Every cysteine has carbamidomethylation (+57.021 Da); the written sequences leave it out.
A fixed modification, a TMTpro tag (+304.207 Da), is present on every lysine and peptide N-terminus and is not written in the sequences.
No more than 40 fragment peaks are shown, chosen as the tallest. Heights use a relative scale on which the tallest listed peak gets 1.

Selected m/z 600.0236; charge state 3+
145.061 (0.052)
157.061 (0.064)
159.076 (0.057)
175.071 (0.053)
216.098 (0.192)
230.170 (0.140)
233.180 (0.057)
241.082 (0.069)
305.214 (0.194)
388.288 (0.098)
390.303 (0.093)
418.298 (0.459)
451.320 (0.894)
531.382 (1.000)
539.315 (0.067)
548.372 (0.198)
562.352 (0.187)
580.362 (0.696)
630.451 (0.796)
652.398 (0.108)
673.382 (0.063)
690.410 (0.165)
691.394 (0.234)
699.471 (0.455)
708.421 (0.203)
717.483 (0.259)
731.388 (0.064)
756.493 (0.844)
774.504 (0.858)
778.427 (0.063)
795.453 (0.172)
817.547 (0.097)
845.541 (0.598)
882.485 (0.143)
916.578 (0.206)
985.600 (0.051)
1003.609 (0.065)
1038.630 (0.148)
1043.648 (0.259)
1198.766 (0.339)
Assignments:
451.320  y1 +K
580.362  y2 +E
708.421  y3 +Q
795.453  y4 +S
882.485  y5 +S
418.298  b1 +L
531.382  b2 +L
630.451  b3 +V
717.483  b4 +S
774.504  b5 +G
845.541  b6 +A
916.578  b7 +A
1003.609  b8 +S
562.352  y2-H2O
690.410  y3-H2O
691.394  y3-NH3
778.427  y4-NH3
699.471  b4-H2O
756.493  b5-H2O
985.600  b8-H2O
390.303  a1
817.547  a6
145.061  internal SG
157.061  internal SS-H2O
159.076  internal AS
175.071  internal SS
216.098  internal SQ
305.214  cleaved tag
Leading candidate: LLVSGAASSQEK (99%)
Modifications: only the fixed ones
Calculated mass: 1797.0493 Da
Precursor mass error: -0.2 ppm
Bonds covered: 11 of 11
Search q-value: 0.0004
Protein: Talin-2 isoform X1 (TLN2, A0A9F2NHH7)
Neutral mass: 1797.049 Da
Residues whose order the peaks leave open: none

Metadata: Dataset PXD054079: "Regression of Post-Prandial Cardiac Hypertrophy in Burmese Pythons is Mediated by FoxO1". The sample was obtained from Python bivittatus. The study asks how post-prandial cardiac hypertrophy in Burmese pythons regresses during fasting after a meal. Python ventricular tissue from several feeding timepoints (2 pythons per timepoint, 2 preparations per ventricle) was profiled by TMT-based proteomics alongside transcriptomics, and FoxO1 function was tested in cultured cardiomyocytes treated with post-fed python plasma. Ventricle lysed in SDS buffer, reduced/alkylated, SP3 digestion with Lys-C/trypsin, TMTpro 16-plex labelling, high-pH reversed-phase fractionation into 12 fractions, nano C18 LC on Q Exactive HF-X, HCD MS2 data-dependent top-15. Sample details: material: heart ventricle tissue; mixed: pooled feeding timepoints (TMT multiplex). Cleaved with trypsin. Source instrument: Q Exactive HF-X. Note that fragments of known charge are reported as if singly charged.